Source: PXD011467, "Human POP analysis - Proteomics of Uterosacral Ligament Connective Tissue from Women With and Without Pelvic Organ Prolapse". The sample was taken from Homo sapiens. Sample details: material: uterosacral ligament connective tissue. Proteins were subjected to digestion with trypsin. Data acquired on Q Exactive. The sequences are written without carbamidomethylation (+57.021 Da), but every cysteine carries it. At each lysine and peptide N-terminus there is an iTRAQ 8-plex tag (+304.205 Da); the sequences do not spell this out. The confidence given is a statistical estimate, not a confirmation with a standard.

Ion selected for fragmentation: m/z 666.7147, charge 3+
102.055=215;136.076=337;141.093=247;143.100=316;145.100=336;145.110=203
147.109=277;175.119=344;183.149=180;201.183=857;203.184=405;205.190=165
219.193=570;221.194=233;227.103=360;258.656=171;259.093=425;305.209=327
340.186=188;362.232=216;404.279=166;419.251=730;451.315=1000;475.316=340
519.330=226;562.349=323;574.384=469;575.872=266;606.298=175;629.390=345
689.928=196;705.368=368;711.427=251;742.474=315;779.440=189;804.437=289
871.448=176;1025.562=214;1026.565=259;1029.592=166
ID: NPLLITEEDAFK
ID confidence: 0.90
Chemical formula: C77[13C]14H148N20[15N]2O27
Monoisotopic mass: 1997.1295 Da
Error: -3.6 ppm
Matched intensity: 20%
Backbone bonds with an ion: 4 of 11
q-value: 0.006
From protein: Switch-associated protein 70 (SWAP70, Q9UH65)
Location: 106-117
Taxon: Homo sapiens
Neutral mass: 1997.122 Da
Explained peaks: y1+ at 451.315 | b1+ at 419.251 | b3+ at 629.390 | b4+ at 742.474 | immonium E at 102.055